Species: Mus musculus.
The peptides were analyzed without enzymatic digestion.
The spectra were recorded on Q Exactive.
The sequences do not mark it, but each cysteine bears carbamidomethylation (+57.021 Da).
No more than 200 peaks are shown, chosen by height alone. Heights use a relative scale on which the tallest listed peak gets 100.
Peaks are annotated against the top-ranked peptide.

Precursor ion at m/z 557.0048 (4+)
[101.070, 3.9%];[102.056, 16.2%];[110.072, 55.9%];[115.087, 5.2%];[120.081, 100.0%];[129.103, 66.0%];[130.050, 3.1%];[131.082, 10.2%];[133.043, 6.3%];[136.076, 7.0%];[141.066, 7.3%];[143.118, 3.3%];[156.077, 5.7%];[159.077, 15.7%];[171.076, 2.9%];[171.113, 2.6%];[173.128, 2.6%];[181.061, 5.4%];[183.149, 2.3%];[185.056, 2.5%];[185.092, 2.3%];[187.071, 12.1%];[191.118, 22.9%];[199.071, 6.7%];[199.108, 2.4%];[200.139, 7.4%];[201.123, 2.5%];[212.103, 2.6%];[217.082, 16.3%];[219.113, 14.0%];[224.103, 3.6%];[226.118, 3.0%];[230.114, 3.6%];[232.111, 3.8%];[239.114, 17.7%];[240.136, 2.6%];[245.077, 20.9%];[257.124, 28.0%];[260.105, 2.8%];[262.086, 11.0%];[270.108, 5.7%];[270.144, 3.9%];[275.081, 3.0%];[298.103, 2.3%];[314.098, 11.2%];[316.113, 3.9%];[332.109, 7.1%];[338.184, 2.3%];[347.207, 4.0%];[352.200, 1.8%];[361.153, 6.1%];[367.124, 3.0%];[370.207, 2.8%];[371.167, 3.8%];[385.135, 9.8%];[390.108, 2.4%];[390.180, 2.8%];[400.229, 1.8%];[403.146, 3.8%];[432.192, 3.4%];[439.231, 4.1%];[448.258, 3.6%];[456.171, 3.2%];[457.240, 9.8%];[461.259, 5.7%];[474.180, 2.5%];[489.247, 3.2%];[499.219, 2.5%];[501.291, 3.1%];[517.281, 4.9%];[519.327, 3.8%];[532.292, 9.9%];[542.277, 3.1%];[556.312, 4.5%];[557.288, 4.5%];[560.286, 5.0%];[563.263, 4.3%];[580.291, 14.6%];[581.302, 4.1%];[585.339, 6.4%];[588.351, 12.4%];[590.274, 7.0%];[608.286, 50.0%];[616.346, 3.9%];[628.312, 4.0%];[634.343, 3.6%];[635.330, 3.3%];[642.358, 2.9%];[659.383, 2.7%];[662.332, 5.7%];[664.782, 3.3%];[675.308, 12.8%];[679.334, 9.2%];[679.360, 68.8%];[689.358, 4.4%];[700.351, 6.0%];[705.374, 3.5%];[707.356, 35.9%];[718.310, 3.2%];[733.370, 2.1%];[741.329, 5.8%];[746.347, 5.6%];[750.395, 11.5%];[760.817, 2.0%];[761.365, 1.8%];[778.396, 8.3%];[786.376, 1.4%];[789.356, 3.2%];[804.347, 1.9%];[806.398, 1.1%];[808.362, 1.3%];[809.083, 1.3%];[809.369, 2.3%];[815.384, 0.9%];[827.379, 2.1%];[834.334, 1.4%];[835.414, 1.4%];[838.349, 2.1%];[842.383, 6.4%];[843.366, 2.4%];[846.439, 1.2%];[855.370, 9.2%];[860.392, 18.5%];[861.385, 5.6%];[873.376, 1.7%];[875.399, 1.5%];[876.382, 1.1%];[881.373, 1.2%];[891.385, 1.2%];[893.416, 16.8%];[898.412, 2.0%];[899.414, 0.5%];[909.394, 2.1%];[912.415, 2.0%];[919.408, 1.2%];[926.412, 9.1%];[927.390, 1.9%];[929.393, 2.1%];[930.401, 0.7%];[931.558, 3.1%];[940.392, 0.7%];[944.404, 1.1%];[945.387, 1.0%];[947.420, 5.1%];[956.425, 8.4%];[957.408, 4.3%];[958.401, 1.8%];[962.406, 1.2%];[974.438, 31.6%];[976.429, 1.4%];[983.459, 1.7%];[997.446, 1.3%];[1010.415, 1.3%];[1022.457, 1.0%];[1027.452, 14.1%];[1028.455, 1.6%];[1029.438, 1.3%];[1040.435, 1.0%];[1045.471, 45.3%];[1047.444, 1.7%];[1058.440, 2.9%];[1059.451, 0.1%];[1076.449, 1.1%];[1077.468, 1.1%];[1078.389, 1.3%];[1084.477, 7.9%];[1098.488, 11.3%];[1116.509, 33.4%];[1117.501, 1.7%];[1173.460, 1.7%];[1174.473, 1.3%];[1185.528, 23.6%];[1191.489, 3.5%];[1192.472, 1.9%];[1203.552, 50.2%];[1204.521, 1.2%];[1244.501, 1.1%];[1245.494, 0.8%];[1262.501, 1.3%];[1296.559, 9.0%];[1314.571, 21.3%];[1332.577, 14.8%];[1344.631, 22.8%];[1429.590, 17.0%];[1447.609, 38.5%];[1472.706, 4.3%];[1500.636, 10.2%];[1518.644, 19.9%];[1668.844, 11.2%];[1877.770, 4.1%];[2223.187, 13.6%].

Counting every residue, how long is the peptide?
Residues: 20.

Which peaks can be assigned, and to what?
102.056 y1-H2O, 110.072 Imm-H, 120.081 Imm-F, 131.082 int(SA-CO), 133.043 Imm-C(cam), 141.066 int(SA-H2O), 143.118 int(VA-CO), 159.077 int(SA), 171.113 int(VA), 173.128 int(SL-CO), 187.071 int(AD), 191.118 a2, 199.071 int(ES-H2O), 200.139 int(AK), 201.123 int(SL), 212.103 int(SAA-H2O), 217.082 int(ES), 219.113 b2, 230.114 int(SAA), 232.111 int(CV-CO), 239.114 y2-H2O, 245.077 int(DE), 257.124 y2, 260.105 int(CV), 262.086 int(TC), 275.081 int(NC), 298.103 int(ADE-H2O), 314.098 int(DES-H2O), 316.113 int(ADE), 332.109 int(DES), 338.184 int(SLH), 347.207 b3, 352.200 y3-H2O, 361.153 int(TCV), 370.207 y3, 390.108 int(NCD), 390.180 int(KTC), 403.146 int(ADES), 432.192 int(TCVA), 439.231 y4-H2O, 448.258 b4, 457.240 y4, 489.247 int(KTCV), 580.291 a5, 585.339 y5, 590.274 b5-H2O, 608.286 b5, 679.360 a6, 707.356 b6, 750.395 a7, 761.365 b7-NH3, 778.396 b7, 809.369 y15²⁺, 842.383 y7-H2O, 843.366 y7-NH3, 860.392 y7, 875.399 b8-H2O, 876.382 b8-NH3, 893.416 b8, 956.425 y8-H2O, 957.408 y8-NH3, 974.438 y8, 976.429 b18-NH3²⁺, 1022.457 b9, 1027.452 y9-H2O, 1028.455 y9-H2O iso1, 1045.471 y9, 1098.488 y10-H2O, 1116.509 y10, 1185.528 y11-H2O, 1203.552 y11, 1314.571 y12-H2O, 1332.577 y12, 1429.590 y13-H2O, 1447.609 y13, 1500.636 y14-H2O, 1518.644 y14

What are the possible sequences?
FAKTCVADESAANCDKSLHT
Posterior probability: 99%
Runners-up: none found